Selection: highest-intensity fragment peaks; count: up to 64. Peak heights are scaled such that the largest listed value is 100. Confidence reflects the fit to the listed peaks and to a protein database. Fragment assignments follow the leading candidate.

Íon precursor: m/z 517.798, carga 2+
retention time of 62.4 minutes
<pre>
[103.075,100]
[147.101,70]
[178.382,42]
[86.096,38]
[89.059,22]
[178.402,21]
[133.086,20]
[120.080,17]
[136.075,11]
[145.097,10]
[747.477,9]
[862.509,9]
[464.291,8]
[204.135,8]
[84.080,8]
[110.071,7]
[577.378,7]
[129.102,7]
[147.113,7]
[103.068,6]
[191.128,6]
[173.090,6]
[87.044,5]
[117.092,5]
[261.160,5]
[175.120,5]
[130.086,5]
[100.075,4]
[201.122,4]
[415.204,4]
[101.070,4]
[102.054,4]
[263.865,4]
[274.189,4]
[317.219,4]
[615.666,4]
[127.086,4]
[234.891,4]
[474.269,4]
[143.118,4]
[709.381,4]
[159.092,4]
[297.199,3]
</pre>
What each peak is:
| m/z | ion |
|---|---|
| 147.113 | y1 +K |
| 204.135 | y2 +G |
| 317.219 | y3 +L |
| 464.291 | y4 +F |
| 577.378 | y5 +L |
| 747.477 | y7 +GI |
| 862.509 | y8 +D |
| 173.090 | b2 +AT |
| 129.102 | y1-18 |
| 130.086 | y1-17 |
| 145.097 | a2 |
| 84.080 | immonium K-17 |
| 86.096 | immonium L/I |
| 120.080 | immonium F |
Match: ATDGILFLGK
Chance of being right: 99%
Formula: C48H79N11O14
Theoretical neutral mass: 1033.5808 Da
Bond coverage: 7 of 9
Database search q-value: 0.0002
From protein: Serpin A9 (SERPINA9, Q86WD7)
Species: Homo sapiens
Precursor neutral mass: 1033.581 Da
Order not shown by the fragments: A1-T2, G4-I5

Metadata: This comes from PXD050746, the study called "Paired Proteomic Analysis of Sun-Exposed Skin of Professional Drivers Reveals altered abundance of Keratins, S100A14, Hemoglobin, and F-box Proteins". The specimen is from Homo sapiens. The sample: material: facial skin (microdermabrasion sample). The peptides come from proteins digested with trypsin. Precursors were fragmented using HCD; instrument: Orbitrap Fusion Lumos.